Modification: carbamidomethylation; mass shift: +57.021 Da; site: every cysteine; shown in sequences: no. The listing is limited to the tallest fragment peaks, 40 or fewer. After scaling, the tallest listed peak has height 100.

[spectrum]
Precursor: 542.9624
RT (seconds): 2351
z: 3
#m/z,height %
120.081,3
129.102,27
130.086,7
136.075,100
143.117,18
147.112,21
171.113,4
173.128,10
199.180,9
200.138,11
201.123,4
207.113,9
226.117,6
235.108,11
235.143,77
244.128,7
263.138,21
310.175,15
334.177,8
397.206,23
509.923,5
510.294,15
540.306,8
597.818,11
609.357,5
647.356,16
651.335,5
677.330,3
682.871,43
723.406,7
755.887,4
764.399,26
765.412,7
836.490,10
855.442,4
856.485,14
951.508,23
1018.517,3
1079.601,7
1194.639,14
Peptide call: VYAVDKDLNVISYK 99%
Elemental formula: C75H119N17O23
Calculated monoisotopic mass: 1625.8665 Da
Backbone bonds with an ion: 13 of 13
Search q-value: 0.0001
Source protein: Probable coatomer subunit beta' (copb-2, Q20168)
Organism: Caenorhabditis elegans
Precursor neutral mass: 1625.865 Da
Order not fixed by the main ion series: none
Ion assignments:
| m/z | ion |
|---|---|
| 147.112 | y1 |
| 310.175 | y2 |
| 397.206 | y3 |
| 510.294 | y4 |
| 609.357 | y5 |
| 723.406 | y6 |
| 836.490 | y7 |
| 951.508 | y8 |
| 1079.601 | y9 |
| 540.306 | y9 2+ |
| 1194.639 | y10 |
| 597.818 | y10 2+ |
| 647.356 | y11 2+ |
| 682.871 | y12 2+ |
| 764.399 | y13 2+ |
| 263.138 | b2 |
| 334.177 | b3 |
| 1018.517 | b9 |
| 129.102 | y1-H2O |
| 130.086 | y1-NH3 |
| 755.887 | y13-NH3 2+ |
| 235.143 | a2 |
| 143.117 | internal AV-CO |
| 171.113 | internal AV |
| 173.128 | internal IS-CO |
| 201.123 | internal IS |
| 207.113 | internal YA-CO |
| 235.108 | internal YA |
| 244.128 | internal DK |
| 136.075 | immonium Y |

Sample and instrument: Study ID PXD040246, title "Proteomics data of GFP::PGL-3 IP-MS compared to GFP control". The origin of the sample is Caenorhabditis elegans. Sample conditions: material: embryos; treatment: heat stress (26 °C); extract: GFP-Trap immunoprecipitation. Enzyme used for proteolysis: trypsin. Which instrument and fragmentation? Orbitrap Exploris 480 and HCD.